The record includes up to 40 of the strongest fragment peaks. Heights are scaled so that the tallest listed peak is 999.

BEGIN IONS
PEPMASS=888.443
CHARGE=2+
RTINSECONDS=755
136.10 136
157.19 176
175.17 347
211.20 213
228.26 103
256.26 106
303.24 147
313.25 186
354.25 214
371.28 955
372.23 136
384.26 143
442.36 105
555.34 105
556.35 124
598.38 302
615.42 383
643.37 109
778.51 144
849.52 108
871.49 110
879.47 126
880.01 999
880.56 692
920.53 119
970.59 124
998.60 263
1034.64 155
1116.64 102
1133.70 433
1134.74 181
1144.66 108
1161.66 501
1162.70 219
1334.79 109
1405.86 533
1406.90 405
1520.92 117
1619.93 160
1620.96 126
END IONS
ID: RVDANSVNAAYPSQAGR
Conf.: 0.99
Mods: none
Theoretical neutral mass: 1774.8711 Da
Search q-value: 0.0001
Protein's organism: Apis mellifera
Order not fixed by the main ion series: P12-Q14, A15-G16
Peak identities: 175.17: y1, 303.24: y3, 615.42: y6, 778.51: y7, 849.52: y8, 920.53: y9, 1034.64: y10, 1133.70: y11, 1334.79: y13, 1405.86: y14, 1520.92: y15, 1619.93: y16, 256.26: b2, 371.28: b3, 442.36: b4, 556.35: b5, 643.37: b6, 998.60: b10, 1161.66: b11, 157.19: y1-H2O, 598.38: y6-NH3, 1116.64: y11-NH3, 354.25: b3-NH3, 1144.66: b11-NH3, 228.26: a2, 970.59: a10, 879.47: precursor-H2O++, 136.10: imm(Y), 372.23: b3 isotope, 1134.74: y11 isotope, 1162.70: b11 isotope, 1406.90: y14 isotope, 1620.96: y16 isotope

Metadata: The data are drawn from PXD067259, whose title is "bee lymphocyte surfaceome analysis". Organism(s): Apis mellifera. Sample details: material: hemocytes; extract: cell-surface tryptic shaving peptides. The peptides result from digestion with trypsin. How were the spectra acquired? On Orbitrap Exploris 240, using HCD. Low-resolution MS/MS; allow 0.5 m/z on fragment masses.